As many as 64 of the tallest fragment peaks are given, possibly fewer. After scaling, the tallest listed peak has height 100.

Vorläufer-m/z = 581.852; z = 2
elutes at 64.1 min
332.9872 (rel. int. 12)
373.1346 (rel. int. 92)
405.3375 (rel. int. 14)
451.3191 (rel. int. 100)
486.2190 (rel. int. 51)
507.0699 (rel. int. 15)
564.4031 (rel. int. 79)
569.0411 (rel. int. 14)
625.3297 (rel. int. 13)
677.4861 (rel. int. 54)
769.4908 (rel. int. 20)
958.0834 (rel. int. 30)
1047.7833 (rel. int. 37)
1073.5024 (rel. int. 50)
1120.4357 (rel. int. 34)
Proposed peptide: (+42.01)-ADSGLLLK(+304.21)
Assignment confidence: 0.99
Modifications: acetylation on the N-terminus and a TMTpro tag on K8 | Calculated mass: 1161.6930 Da | Matched intensity: 61% | Bonds covered: 4 of 7 | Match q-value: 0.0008
Peak identities:
| m/z | ion |
|---|---|
| 373.13 | b4 |
| 451.32 | y1 |
| 486.22 | b5 |
| 564.40 | y2 |
| 677.49 | y3 |

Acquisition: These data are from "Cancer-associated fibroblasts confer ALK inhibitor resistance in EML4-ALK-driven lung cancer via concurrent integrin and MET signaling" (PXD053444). The sample was prepared from Homo sapiens. The study asks how cancer-associated fibroblasts make EML4-ALK-driven non-small cell lung cancer cells resistant to ALK kinase inhibitors. Cell-type-specific labelling with amino acid precursors (CTAP) was combined with TMTpro 16-plex expression proteomics to compare cancer cells in monoculture and in coculture with fibroblasts, treated with vehicle (DMSO) or an ALK inhibitor, with 4 replicates each. All runs here are high-pH fractions of one multiplexed pool. Sample conditions: run type: fraction series; extract: whole proteome (no phospho-enrichment); tmt channels: vehicle (DMSO) or ALK inhibitor (AL1), monoculture or coculture with fibroblasts, 4 replicates each; fraction: 11. Proteolytic enzyme: trypsin. Tandem mass spectra were obtained on Q Exactive.